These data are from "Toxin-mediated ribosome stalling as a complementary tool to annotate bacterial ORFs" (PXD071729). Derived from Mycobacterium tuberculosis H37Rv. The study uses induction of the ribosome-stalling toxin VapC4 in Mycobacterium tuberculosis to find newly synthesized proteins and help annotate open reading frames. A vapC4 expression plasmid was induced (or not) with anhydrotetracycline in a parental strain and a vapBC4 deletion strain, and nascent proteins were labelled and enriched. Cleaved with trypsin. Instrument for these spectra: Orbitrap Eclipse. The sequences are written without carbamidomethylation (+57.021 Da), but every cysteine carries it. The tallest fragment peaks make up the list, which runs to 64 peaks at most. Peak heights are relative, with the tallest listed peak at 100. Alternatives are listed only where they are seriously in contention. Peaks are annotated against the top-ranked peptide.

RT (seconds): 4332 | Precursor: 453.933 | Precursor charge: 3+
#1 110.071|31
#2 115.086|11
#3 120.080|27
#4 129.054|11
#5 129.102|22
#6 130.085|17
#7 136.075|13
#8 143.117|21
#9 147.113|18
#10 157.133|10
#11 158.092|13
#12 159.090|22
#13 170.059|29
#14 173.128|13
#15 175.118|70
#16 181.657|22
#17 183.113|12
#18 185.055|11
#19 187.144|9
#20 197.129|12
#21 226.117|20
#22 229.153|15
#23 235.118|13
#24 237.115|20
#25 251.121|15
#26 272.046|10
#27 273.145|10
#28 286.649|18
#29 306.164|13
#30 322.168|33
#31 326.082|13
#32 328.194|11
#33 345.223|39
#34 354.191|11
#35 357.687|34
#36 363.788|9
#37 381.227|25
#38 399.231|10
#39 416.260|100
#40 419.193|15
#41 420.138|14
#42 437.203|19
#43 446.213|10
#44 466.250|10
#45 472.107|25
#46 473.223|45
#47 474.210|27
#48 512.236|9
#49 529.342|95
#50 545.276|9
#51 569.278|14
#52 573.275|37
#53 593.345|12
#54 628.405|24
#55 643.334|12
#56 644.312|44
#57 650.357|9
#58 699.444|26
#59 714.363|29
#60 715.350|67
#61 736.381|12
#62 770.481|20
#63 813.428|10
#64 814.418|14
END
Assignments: 175.118 [y1 +R]; 345.223 [y3 +GL]; 416.260 [y4 +A]; 529.342 [y5 +L]; 628.405 [y6 +V]; 699.444 [y7 +A]; 770.481 [y8 +A]; 226.117 [b2 +QP]; 593.345 [b12²⁺]; 158.092 [y1-NH3]; 328.194 [y3-NH3]; 399.231 [y4-NH3]; 473.223 [b4-H2O]; 474.210 [b4-NH3]; 237.115 [b4-H2O²⁺]; 573.275 [b5-NH3]; 286.649 [b5-H2O²⁺]; 643.334 [b6-H2O]; 644.312 [b6-NH3]; 322.168 [b6-H2O²⁺]; 714.363 [b7-H2O]; 715.350 [b7-NH3]; 357.687 [b7-H2O²⁺]; 813.428 [b8-H2O]; 814.418 [b8-NH3]; 110.071 [imm H]
Candidate sequences: {"QPQHVAAVLAGLR": "secure"}
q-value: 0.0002
From protein: Phenylalanine--tRNA ligase beta subunit (pheT, P9WFU1)
Protein positions: 626-638
Species: Mycobacterium tuberculosis
Precursor neutral mass: 1358.777 Da
Residues whose order the peaks leave open: Q1-P2, Q3-V5, G11-L12